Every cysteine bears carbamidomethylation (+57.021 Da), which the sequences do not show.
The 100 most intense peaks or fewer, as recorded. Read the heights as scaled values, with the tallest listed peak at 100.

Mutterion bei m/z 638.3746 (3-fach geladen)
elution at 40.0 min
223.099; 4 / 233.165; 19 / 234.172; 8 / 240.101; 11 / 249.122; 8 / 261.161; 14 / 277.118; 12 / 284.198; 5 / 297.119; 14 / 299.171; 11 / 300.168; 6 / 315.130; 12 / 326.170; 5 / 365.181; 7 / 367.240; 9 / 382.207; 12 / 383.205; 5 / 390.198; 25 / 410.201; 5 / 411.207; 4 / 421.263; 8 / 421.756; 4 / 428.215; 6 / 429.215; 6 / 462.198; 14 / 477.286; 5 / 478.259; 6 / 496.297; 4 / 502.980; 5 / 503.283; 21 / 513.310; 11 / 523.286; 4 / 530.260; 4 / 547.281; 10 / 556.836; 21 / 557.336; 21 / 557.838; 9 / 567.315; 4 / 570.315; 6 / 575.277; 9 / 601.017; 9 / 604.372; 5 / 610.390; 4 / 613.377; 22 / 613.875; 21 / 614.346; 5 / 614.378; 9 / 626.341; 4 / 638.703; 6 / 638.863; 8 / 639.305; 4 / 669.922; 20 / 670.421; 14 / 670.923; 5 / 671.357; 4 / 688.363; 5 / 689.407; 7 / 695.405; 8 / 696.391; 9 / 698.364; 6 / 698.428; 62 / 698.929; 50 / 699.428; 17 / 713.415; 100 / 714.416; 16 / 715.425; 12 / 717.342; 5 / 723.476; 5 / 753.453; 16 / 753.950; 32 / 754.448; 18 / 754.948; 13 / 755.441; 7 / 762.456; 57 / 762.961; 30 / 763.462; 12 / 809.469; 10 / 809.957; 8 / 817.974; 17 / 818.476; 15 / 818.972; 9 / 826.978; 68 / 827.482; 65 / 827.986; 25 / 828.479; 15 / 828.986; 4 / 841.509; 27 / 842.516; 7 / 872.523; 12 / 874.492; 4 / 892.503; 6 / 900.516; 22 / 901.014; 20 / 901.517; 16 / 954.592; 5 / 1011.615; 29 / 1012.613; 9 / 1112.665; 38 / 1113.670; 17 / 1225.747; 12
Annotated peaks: 233.165 [a(2)] | 249.122 [internal FE-CO] | 261.161 [b(2)] | 277.118 [internal FE] | 284.198 [internal GII] | 297.119 [internal EQG-H2O] | 299.171 [internal QGI] | 300.168 [y(5)-NH3++] | 315.130 [internal EQG] | 390.198 [b(3)] | 421.263 [y(7)++] | 428.215 [internal EQGI] | 462.198 [internal FEQG] | 503.283 [y(4)] | 547.281 [a(5)] | 556.836 [y(10)++] | 557.336 [y(10)++ M+1] | 557.838 [y(10)++ M+2] | 575.277 [b(5)] | 604.372 [y(11)-H2O++] | 613.377 [y(11)++] | 613.875 [y(11)++ M+1] | 614.378 [y(11)++ M+2] | 669.922 [y(12)++] | 670.421 [y(12)++ M+1] | 670.923 [y(12)++ M+2] | 688.363 [b(6)] | 695.405 [y(6)-H2O] | 696.391 [y(6)-NH3] | 698.428 [y(13)++] | 698.929 [y(13)++ M+1] | 699.428 [y(13)++ M+2] | 713.415 [y(6)] | 714.416 [y(6) M+1] | 715.425 [y(6) M+2] | 753.453 [b(14)-H2O++] | 753.950 [b(14)-NH3++] | 754.448 [b(14)-NH3++ M+1] | 754.948 [b(14)-NH3++ M+2] | 762.456 [b(14)++] | 762.961 [b(14)++ M+1] | 763.462 [b(14)++ M+2] | 817.974 [y(15)-H2O++] | 818.476 [y(15)-H2O++ M+1] | 818.972 [y(15)-H2O++ M+2] | 826.978 [y(15)++] | 827.482 [y(15)++ M+1] | 827.986 [y(15)++ M+2] | 841.509 [y(7)] | 842.516 [y(7) M+1] | 900.516 [y(16)++] | 901.014 [y(16)++ M+1] | 901.517 [y(16)++ M+2] | 954.592 [y(8)] | 1011.615 [y(9)] | 1012.613 [y(9) M+1] | 1112.665 [y(10)] | 1113.670 [y(10) M+1] | 1225.747 [y(11)]
Proposed peptide: LFEQGIITGIKPILNEK
Probability: 0.99
Calculated monoisotopic mass: 1912.1033 Da; Error: -0.7 ppm; Intensity explained: 82%; Bonds covered: 13 of 16; Precursor neutral mass: 1912.102 Da

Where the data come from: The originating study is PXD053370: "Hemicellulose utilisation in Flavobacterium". The sample derives from Flavobacterium sp. F52. The sample: strain: DSM2064 (UW101); material: whole cells; medium: minimal A medium with glucose. The sample was digested using trypsin. Measured on Orbitrap Fusion.